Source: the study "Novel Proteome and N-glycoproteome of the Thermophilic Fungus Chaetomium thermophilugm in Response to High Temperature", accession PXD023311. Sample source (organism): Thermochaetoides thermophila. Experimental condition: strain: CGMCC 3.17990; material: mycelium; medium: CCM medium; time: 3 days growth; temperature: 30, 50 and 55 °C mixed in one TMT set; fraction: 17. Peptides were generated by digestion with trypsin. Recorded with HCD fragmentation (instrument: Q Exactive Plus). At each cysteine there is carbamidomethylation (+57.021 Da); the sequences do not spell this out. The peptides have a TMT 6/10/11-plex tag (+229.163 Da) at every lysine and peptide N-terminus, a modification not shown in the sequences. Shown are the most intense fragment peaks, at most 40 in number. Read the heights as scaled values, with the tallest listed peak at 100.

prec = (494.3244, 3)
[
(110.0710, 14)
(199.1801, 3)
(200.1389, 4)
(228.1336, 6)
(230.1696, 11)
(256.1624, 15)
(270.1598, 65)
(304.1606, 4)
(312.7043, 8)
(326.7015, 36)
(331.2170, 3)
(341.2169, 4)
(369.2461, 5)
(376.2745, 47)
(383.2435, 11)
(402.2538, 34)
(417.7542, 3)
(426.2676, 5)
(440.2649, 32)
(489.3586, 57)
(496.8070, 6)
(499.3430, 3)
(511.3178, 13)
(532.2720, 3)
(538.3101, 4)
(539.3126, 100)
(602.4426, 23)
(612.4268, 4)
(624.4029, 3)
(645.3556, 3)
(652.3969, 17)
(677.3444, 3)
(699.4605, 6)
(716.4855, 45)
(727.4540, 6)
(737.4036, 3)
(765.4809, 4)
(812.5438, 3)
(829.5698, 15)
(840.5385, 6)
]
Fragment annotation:
539.3126 b3
270.1598 b3^2
489.3586 y2
376.2745 y1
716.4855 y4
326.7015 b4^2
402.2538 b2
440.2649 b6^2
602.4426 y3
652.3969 b4
829.5698 y5
110.0710 H immonium
511.3178 a3
383.2435 b5^2
230.1696 whole tag
496.8070 b7^2
228.1336 LN internal
699.4605 y4-17
200.1389 LN-28 internal
341.2169 LLN internal
765.4809 b5
812.5438 y5-17
624.4029 a4
331.2170 b1
Interpretation: TAHLLNLLK
Confidence in the match: 0.99
Modifications: only the fixed ones | Elemental formula: C63[13C]8H123N15[15N]2O16 | Monoisotopic mass: 1479.9543 Da | Backbone bonds with an ion: 8 of 8 | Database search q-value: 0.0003 | Species: Chaetomium thermophilum | Precursor neutral mass: 1479.951 Da